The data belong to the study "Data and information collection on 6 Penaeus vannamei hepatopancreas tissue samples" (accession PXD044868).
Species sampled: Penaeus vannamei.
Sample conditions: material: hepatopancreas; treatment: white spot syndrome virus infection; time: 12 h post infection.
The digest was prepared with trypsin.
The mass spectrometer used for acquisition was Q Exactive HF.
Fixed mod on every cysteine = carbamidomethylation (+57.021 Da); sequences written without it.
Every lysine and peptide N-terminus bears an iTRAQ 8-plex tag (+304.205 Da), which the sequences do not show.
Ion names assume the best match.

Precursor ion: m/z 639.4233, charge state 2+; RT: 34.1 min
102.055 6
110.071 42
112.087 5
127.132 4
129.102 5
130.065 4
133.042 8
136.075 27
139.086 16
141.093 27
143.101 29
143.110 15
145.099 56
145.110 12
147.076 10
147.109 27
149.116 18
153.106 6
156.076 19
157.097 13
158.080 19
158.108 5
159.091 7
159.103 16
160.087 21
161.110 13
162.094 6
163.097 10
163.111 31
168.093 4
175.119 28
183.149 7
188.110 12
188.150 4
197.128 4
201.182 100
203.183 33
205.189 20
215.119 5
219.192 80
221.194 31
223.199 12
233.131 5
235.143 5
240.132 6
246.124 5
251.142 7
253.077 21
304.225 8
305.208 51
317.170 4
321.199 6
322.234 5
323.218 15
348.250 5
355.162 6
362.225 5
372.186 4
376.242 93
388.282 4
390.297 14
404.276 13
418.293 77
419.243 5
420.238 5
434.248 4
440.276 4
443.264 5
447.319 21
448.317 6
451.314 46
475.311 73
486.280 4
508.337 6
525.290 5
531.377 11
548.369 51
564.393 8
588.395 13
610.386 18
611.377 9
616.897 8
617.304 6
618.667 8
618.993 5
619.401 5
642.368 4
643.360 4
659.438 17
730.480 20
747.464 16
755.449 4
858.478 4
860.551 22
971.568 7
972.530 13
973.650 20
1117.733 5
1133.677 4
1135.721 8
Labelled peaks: y1 = 451.31; y2 = 548.37; y3 = 619.40; y5 = 747.46; y6 = 860.55; b1 = 418.29; b2 = 531.38; b3 = 588.40; b4 = 659.44; b5 = 730.48; a1 = 390.30
Proposed sequence: ILGAAPK
Conf.: 0.99
Matched intensity: 18%; Cleavages seen: 6 of 6; Order taken from the database: none